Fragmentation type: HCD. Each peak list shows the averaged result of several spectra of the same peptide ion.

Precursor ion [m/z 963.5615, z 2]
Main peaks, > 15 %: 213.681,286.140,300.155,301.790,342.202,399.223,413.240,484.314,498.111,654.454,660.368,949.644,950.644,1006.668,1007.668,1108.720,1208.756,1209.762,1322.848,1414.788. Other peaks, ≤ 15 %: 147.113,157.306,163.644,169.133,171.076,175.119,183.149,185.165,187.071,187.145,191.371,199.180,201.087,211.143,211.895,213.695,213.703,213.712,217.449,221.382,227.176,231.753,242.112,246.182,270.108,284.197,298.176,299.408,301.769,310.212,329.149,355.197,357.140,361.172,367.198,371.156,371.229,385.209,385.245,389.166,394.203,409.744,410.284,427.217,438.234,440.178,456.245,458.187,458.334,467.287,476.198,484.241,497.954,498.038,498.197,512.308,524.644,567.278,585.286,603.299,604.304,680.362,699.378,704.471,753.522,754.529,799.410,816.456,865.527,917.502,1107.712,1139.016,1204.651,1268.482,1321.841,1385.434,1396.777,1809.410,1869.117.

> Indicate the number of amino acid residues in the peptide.
19 amino acid residues.

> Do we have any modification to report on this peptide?
Yes. Modification(s): oxidation on I6.

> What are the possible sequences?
{"TSAESI[Oxidation]LTTGPVVPVIVVK": "99%"}

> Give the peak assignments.
147.113 = y1, 171.076 = b2-H2O, 242.112 = b3-H2O, 246.182 = y2, 361.172 = a4, 371.156 = b4-H2O, 389.166 = b4, 458.187 = b5-H2O, 458.334 = y4, 476.198 = b5, 654.454 = y6, 753.522 = y7, 949.644 = y9, 950.644 = y9 isotope, 1006.668 = y10, 1107.712 = y11, 1208.756 = y12, 1321.841 = y13

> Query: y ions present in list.
y1, y2, y4, y6, y7, y9, y10, y11, y12 and y13.